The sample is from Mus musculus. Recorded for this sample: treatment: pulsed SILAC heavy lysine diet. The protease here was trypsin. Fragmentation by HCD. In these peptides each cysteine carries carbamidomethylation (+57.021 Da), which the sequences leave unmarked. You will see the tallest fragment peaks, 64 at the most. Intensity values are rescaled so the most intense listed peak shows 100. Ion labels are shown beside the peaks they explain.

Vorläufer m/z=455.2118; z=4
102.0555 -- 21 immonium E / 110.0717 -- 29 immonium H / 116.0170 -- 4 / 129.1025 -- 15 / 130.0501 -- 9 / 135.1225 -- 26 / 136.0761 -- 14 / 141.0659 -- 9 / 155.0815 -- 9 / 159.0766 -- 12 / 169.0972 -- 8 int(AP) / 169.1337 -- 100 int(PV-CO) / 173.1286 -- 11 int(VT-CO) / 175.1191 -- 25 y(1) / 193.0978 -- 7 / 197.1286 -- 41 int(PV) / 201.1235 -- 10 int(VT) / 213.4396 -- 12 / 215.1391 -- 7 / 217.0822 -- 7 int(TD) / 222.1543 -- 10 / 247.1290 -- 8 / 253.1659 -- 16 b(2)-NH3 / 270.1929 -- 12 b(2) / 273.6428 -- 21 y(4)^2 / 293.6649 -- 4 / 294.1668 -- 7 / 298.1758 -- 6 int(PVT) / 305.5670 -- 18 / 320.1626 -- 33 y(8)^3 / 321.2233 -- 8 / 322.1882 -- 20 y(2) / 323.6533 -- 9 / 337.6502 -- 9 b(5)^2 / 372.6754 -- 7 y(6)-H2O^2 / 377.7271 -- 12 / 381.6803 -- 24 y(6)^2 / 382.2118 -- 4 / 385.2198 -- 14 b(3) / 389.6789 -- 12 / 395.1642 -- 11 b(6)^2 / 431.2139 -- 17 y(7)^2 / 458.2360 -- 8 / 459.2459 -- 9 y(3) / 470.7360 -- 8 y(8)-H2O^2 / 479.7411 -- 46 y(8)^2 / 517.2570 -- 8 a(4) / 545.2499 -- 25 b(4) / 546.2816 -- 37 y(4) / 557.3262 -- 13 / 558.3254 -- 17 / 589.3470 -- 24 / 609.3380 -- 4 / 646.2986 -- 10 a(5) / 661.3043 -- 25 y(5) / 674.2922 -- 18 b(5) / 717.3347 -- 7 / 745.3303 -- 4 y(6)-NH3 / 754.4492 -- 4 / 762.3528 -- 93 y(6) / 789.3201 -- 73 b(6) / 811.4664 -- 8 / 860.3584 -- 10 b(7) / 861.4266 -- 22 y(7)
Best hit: LRDCEDAPVTDSHFR [0.99]
Calculated mass: 1816.8162 Da
Precursor error: +1.0 ppm
Matched intensity: 73%
Bond coverage: 13 of 14
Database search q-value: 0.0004
From protein: Cartilage intermediate layer protein 2 (Cilp2, D3Z7H8)
Organism: Mus musculus
Residues the ladder does not order: L1-R2